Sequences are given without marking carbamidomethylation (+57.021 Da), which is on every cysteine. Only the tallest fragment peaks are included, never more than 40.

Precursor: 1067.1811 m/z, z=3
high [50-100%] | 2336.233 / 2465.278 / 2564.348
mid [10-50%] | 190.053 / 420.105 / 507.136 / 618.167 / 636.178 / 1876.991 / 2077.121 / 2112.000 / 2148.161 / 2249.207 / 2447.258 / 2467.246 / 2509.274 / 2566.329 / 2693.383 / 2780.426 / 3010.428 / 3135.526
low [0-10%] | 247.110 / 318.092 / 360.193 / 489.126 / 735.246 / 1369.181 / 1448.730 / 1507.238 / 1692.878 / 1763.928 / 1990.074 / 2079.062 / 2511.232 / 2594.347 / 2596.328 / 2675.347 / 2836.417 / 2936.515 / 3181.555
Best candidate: (ac)-M(ox)DDSEVESTASILASVKEQEAQFEKLTR
Confidence: 90%
Mods: acetylation on the N-terminus and oxidation on M1
Elemental formula: C134H219N35O53S
Calculated mass: 3198.5238 Da
Explained intensity: 72%
Cleavages seen: 13 of 27
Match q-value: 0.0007
Measured neutral mass: 3198.521 Da
Order taken from the database: S15-R28
Peak assignments: b1 (190.05) | internal DDS (318.09) | b3 (420.11) | b4-H2O (489.13) | b4 (507.14) | b5-H2O (618.17) | b5 (636.18) | b6 (735.25) | y14 (1692.88) | y15 (1763.93) | y16 (1876.99) | y17 (1990.07) | y18 (2077.12) | y19 (2148.16) | y20 (2249.21) | y21 (2336.23) | y22-H2O (2447.26) | y22 (2465.28) | y23 (2564.35) | y24-H2O (2675.35) | y24 (2693.38) | y25 (2780.43)

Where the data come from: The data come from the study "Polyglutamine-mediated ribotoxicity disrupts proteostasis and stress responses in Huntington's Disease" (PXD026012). The study covers Homo sapiens and Mus musculus. Proteolytic enzyme: trypsin. Fragments with a clear isotope pattern were recalculated as singly charged ions.